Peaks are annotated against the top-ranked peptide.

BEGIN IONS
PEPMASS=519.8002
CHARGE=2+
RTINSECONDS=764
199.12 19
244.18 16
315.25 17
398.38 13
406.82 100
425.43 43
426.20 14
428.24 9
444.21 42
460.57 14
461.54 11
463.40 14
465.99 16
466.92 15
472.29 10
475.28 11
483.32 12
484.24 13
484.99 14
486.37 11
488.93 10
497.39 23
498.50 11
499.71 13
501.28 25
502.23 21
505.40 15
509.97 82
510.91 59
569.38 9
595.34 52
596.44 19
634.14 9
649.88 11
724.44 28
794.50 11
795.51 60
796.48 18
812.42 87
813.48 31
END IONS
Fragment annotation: 244.18 y2; 315.25 y3; 444.21 y4; 812.42 y7; 406.82 y7 2+; 595.34 b5; 724.44 b6; 795.51 b7; 199.12 a2; 463.40 y8 2+ or b4-NH3; 596.44 b5 isotope; 796.48 b7 isotope; 813.48 y7 isotope
ID: IIPRDEAPK (confidence 99%)
Mods: none
Precursor mass error: -1.1 ppm
Intensity explained: 50%
Bond coverage: 4 of 8
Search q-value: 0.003
Precursor neutral mass: 1037.586 Da
Cleavage: one end was not made by the enzyme

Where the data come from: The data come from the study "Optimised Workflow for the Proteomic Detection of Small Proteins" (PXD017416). The sample comes from Bacillus subtilis subsp. subtilis str. 168. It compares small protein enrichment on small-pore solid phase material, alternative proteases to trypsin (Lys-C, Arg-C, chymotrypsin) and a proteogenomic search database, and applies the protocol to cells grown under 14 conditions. Sample details: strain: 168 trp+; material: cells (intracellular proteins); extract: Lys-C digest; method: LTQ Orbitrap Elite, CID. Enzymatic digestion was performed using trypsin. Fragmented using CID. Fragments were measured at unit resolution, so match them within 0.5 m/z.